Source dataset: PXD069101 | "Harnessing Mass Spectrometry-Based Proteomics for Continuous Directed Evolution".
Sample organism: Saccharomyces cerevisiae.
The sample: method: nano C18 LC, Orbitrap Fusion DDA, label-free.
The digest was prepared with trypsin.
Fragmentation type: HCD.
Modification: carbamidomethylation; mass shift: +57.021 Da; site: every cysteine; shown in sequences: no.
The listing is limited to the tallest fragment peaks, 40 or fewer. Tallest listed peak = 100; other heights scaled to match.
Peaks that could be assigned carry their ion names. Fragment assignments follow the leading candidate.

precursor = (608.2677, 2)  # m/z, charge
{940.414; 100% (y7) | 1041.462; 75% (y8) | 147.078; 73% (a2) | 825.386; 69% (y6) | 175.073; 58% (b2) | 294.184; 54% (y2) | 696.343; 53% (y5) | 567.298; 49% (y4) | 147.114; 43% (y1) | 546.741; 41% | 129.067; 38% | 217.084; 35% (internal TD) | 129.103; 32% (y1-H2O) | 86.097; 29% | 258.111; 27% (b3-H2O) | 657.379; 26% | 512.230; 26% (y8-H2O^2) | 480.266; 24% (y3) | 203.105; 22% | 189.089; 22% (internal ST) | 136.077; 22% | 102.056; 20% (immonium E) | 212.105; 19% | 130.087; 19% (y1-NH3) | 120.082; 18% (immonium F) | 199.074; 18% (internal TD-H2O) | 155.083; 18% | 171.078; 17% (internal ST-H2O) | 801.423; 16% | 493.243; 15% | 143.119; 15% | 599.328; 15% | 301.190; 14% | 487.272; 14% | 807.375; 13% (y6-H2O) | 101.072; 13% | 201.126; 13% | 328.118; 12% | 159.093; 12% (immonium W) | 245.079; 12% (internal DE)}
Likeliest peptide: SSTDEESWFK (prob. 99%)
Modifications: none | Molecular formula: C53H74N12O21 | Error: +9.6 ppm | Bond coverage: 8 of 9 | Protein's organism: Saccharomyces cerevisiae | Termini: one end was not made by the enzyme